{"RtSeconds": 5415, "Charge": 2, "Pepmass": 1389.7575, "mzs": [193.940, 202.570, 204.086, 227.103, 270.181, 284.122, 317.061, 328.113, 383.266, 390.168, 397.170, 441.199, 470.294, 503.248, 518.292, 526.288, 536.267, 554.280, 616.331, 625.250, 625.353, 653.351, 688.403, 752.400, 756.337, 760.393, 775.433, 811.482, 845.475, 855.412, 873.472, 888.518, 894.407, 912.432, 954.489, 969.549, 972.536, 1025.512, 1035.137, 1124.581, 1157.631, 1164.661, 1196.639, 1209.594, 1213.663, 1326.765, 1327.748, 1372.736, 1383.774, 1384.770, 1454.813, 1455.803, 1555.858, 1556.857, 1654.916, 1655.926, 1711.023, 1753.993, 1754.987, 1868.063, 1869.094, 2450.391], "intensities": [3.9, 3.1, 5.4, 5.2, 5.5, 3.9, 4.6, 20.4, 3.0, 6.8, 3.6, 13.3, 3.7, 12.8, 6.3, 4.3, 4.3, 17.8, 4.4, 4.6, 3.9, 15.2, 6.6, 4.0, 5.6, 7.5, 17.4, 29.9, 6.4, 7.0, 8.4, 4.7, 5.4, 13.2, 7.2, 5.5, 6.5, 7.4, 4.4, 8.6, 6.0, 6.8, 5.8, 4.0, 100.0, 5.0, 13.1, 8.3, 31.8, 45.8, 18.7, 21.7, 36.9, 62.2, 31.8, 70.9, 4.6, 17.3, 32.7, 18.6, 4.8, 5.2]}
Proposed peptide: GLVSDPDDLLVVTAGLPFGTPGAANIIR, highly likely, 90%
Molecular formula: C125H204N32O39
Calculated monoisotopic mass: 2777.4963 Da
Error: +1.5 ppm
Matched intensity: 61%
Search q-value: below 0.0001
Residues whose order the peaks leave open: G1-V3, S4-L9, P17-F18, G19-T20, P21-R28
Peak assignments:
* 811.482 = y8
* 969.549 = y10
* 1213.663 = y12
* 1326.765 = y13
* 1383.774 = y14
* 1454.813 = y15
* 1555.858 = y16
* 1654.916 = y17
* 1753.993 = y18
* 270.181 = b3
* 912.432 = b9
* 1025.512 = b10
* 1124.581 = b11
* 1196.639 = y12-NH3
* 328.113 = int(DPD)
* 441.199 = int(PDDL)
* 554.280 = int(PDDLL)
* 653.351 = int(PDDLLV)
* 1384.770 = y14 M+1
* 1556.857 = y16 M+1
* 1754.987 = y18 M+1

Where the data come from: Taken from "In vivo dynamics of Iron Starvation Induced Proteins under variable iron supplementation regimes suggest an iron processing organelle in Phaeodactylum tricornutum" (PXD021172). Source organism: Phaeodactylum tricornutum. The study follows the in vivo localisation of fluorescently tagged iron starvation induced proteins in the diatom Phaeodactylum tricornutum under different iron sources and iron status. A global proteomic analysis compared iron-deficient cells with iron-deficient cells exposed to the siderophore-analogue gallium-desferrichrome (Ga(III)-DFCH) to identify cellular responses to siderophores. Sample details: material: cells. Digestion was done with trypsin. The instrument used was Q Exactive Plus.